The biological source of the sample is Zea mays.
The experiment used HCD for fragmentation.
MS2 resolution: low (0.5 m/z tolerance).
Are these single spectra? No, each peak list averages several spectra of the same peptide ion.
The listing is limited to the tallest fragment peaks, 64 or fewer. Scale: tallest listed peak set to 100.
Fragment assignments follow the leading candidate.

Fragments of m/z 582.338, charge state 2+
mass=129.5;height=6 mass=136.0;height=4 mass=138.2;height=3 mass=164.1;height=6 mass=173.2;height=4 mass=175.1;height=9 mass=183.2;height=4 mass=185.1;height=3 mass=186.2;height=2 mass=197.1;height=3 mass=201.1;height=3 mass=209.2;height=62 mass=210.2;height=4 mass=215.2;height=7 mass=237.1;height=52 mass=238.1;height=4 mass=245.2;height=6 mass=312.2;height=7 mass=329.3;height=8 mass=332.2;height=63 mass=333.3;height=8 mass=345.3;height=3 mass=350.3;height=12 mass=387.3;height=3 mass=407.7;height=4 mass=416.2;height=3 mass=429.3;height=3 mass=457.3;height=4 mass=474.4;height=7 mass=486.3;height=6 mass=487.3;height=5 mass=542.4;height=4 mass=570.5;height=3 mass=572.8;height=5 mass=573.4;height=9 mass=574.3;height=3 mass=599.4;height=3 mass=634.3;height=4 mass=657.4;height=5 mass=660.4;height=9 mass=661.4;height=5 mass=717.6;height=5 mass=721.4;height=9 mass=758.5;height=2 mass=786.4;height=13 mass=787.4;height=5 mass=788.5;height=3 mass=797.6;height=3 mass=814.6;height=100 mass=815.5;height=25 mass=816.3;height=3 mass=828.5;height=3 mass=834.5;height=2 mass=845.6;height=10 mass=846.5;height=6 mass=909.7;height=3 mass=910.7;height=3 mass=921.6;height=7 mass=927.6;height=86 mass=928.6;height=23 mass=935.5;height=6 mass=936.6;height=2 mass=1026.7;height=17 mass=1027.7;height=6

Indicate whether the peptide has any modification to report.
None to report.

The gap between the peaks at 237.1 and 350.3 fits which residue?
The peaks are 113.2 apart, matching leucine or isoleucine (L/I) with residue mass 113.1.

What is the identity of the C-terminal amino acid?
R, arginine.

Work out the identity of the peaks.
175.1 y1; 209.2 a2; 215.2 y2-NH3; 237.1 b2; 312.2 y3-NH3; 329.3 y3; 332.2 b3-H2O; 350.3 b3; 429.3 b4-H2O; 457.3 y4; 570.5 y5; 573.4 p-H2O²⁺; 717.6 y6; 797.6 y7-NH3; 814.6 y7; 815.5 y7+i; 927.6 y8; 928.6 y8+i; 1026.7 y9; 1027.7 y9+i

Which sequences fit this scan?
HVLPFLQPGR
Reliability: 99%

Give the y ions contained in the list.
y1, y3, y4, y5, y6, y7, y8 and y9.

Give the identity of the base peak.
m/z 814.6 corresponds to y7, i.e. the last 7 residues (PFLQPGR), charge 1+.